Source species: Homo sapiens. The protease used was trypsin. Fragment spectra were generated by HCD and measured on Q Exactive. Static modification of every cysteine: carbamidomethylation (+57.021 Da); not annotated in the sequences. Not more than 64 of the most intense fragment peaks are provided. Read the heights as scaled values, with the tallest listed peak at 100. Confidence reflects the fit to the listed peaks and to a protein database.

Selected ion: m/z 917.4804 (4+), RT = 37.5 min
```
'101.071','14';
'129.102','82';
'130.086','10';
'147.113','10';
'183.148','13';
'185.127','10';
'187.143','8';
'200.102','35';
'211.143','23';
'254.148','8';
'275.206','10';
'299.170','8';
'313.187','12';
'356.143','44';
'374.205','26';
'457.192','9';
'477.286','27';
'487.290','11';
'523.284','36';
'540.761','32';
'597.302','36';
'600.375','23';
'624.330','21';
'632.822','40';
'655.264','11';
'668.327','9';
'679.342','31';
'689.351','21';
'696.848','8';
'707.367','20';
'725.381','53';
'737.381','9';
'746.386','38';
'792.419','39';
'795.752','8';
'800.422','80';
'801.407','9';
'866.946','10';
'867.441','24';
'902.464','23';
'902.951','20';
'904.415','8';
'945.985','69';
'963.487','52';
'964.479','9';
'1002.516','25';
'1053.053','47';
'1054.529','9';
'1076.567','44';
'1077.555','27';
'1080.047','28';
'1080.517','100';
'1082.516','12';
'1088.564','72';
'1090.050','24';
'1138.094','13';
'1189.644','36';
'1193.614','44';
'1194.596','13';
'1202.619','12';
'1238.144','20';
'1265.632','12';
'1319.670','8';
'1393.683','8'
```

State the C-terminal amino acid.
Lysine (K).

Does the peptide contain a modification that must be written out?
Yep: cyclisation to pyroglutamate on the N-terminus.

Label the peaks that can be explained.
{"147.113": "y(1)", "275.206": "y(2)", "477.286": "y(4)", "679.342": "y(6)", "792.419": "y(7)", "1076.567": "y(10)", "1189.644": "y(11)", "866.946": "y(16)++", "902.464": "y(17)++", "945.985": "y(18)++", "1002.516": "y(19)++", "1053.053": "y(20)++", "1088.564": "y(21)++", "1138.094": "y(22)++", "523.284": "b(5)", "624.330": "b(6)", "725.381": "b(7)", "1080.517": "b(10)", "540.761": "b(10)++", "1193.614": "b(11)", "597.302": "b(11)++", "632.822": "b(12)++", "696.848": "b(13)++", "746.386": "b(14)++", "129.102": "y(1)-H2O", "130.086": "y(1)-NH3", "801.407": "y(15)-NH3++", "1080.047": "y(21)-NH3++", "707.367": "b(7)-H2O", "737.381": "b(14)-H2O++", "299.170": "a(3)", "185.127": "int(IA)", "200.102": "int(AQ)", "313.187": "int(SKP)", "356.143": "int(PEE)", "457.192": "int(TPEE)", "668.327": "int(PEEIAQ)", "101.071": "Q immonium"}

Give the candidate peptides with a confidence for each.
(pyro)-QSKPVTTPEEIAQVATISANGDKEIGNIISDAMKK
Est. probability: 99%

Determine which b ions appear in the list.
b5, b6, b7, b10, b11, b12, b13 and b14.